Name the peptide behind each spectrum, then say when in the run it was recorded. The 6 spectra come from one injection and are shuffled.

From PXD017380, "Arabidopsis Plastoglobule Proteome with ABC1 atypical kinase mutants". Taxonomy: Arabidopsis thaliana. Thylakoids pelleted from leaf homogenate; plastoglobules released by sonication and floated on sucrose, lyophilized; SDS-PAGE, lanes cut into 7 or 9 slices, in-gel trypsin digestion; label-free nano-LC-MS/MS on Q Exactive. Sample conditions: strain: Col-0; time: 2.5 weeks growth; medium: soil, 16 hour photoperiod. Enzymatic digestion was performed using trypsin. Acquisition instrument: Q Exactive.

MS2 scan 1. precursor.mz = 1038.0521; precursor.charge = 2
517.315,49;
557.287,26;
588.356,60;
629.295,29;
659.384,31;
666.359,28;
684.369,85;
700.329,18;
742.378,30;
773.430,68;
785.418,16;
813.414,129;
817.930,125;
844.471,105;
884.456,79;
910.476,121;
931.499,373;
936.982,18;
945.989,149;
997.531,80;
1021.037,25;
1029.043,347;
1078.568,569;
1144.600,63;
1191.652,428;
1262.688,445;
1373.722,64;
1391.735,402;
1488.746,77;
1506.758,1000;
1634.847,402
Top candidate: ALAGQKDEALFSANAAALASR
Posterior probability: 99%
Peak labels: y5 517.32; y6 588.36; y7 659.38; b7-H2O 666.36; b7 684.37; y8 773.43; a8 785.42; b8 813.41; y16++ 817.93; y9 844.47; b9 884.46; y18++ 910.48; y10 931.50; y19-H2O++ 936.98; y19++ 945.99; b10 997.53; precursor-H2O++ 1029.04; y11 1078.57; b11 1144.60; y12 1191.65; y13 1262.69; y14-H2O 1373.72; y14 1391.74; y15-H2O 1488.75; y15 1506.76; y16 1634.85
Eluted at 34.0 min

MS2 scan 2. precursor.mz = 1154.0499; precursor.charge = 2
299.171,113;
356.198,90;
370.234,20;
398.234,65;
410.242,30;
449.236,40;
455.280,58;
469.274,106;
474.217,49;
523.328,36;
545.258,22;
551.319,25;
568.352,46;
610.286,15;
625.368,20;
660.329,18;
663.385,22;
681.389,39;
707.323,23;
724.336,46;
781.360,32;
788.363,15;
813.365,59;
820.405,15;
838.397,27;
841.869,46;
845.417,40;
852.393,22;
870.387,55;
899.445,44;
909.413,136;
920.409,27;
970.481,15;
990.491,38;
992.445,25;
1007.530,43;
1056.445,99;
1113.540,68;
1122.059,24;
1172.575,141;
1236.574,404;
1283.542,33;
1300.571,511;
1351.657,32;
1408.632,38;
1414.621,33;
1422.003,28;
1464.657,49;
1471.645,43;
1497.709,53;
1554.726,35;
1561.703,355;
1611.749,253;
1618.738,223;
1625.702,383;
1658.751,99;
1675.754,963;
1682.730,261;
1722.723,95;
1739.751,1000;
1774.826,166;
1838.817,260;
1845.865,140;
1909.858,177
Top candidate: IGQVAVGGPGGNPFM(+15.99)GQQM(+15.99)SSQK
Posterior probability: 99%
Peak labels: b3 299.17; b4 398.23; y4 449.24; b5 469.27; b6-NH3 551.32; b6 568.35; b7 625.37; y6-CH4SO 660.33; y6 724.34; y15-CH4SO++ 781.36; y15++ 813.37; y16++ 841.87; y8-CH4SO 845.42; y7 852.39; y17++ 870.39; y8 909.41; b12-NH3 990.49; y9-CH4SO 992.45; b12 1007.53; y9 1056.45; y11-CH4SO 1236.57; y11-NH3 1283.54; y11 1300.57; y12 1414.62; y14-CH4SO 1464.66; y13 1471.65; y15-CH4SO 1561.70; y16-CH4SO 1618.74; y15 1625.70; y17-CH4SO 1675.75; y16 1682.73; y17-NH3 1722.72; y17 1739.75; y18-CH4SO 1774.83; y18 1838.82; y19-CH4SO 1845.87; y19 1909.86
Eluted at 31.3 min

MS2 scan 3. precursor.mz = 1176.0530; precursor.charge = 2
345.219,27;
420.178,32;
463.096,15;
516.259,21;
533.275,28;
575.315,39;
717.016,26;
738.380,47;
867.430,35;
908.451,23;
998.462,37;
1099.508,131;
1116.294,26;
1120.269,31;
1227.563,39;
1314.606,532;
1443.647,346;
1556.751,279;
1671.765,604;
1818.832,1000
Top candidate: GFSQIFDLESQTMEYTEAVR
Posterior probability: 99%
Peak labels: y3 345.22; b5 533.28; y5 575.32; y6 738.38; y7 867.43; b8 908.45; y8 998.46; y9 1099.51; y10 1227.56; y11 1314.61; y12 1443.65; y13 1556.75; y14 1671.77; y15 1818.83
Eluted at 44.7 min

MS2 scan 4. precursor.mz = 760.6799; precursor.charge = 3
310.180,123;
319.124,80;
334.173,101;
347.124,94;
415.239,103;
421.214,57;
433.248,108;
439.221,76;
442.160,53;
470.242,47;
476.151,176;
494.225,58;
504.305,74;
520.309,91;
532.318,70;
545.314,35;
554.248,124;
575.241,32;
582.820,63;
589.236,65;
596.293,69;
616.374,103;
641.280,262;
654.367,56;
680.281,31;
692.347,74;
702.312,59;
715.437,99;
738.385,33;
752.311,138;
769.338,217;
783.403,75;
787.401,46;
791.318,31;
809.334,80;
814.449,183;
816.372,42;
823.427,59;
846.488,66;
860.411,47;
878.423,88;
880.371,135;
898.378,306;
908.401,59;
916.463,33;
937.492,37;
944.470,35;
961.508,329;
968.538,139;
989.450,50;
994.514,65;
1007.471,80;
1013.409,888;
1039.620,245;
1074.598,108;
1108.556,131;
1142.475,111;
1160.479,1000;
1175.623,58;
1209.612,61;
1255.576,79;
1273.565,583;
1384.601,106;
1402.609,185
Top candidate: VVSFVC(+57.02)WELFDEQSDEYK
Posterior probability: 99%
Peak labels: y2 310.18; b4-H2O 415.24; y3-H2O 421.21; b4 433.25; y3 439.22; b5 532.32; y4 554.25; y5 641.28; b6 692.35; y6-NH3 752.31; y6 769.34; b7-H2O 860.41; b7 878.42; y7-H2O 880.37; y7 898.38; b8-H2O 989.45; b8 1007.47; y8 1013.41; y9-H2O 1142.48; y9 1160.48; y10 1273.57; y11-H2O 1384.60; y11 1402.61
Eluted at 44.1 min

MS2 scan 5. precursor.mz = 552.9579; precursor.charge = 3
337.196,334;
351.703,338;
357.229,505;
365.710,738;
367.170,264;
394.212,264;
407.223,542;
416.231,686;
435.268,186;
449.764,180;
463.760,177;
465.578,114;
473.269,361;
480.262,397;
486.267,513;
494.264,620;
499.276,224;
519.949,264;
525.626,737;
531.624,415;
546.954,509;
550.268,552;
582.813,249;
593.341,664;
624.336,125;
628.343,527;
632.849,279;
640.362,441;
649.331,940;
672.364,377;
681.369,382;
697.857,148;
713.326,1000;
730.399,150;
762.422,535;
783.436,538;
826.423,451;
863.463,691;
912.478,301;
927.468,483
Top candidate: TGHALLHTLYGQAM(+15.99)K
Posterior probability: 99%
Peak labels: b7++ 365.71; b4 367.17; b8-H2O++ 407.22; b8++ 416.23; b9-H2O++ 463.76; b5 480.26; y5-CH4SO 486.27; precursor-CH4SO+++ 531.62; precursor-H2O+++ 546.95; y5 550.27; b11++ 582.81; b6 593.34; y6-CH4SO 649.33; y12-H2O++ 672.36; y12++ 681.37; y6 713.33; b7 730.40; y7-CH4SO 762.42; y7 826.42; y8-CH4SO 863.46; y8 927.47
Eluted at 27.6 min

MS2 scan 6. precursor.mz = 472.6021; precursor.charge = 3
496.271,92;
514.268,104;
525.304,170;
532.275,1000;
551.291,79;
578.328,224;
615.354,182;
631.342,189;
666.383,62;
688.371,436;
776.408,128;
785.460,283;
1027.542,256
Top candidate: FIKPELGVGEQAK
Posterior probability: 99%
Peak labels: y10++ 514.27; y5 532.28; y11++ 578.33; b5 615.35; y6 631.34; y7 688.37; b7 785.46; y10 1027.54
Eluted at 28.4 min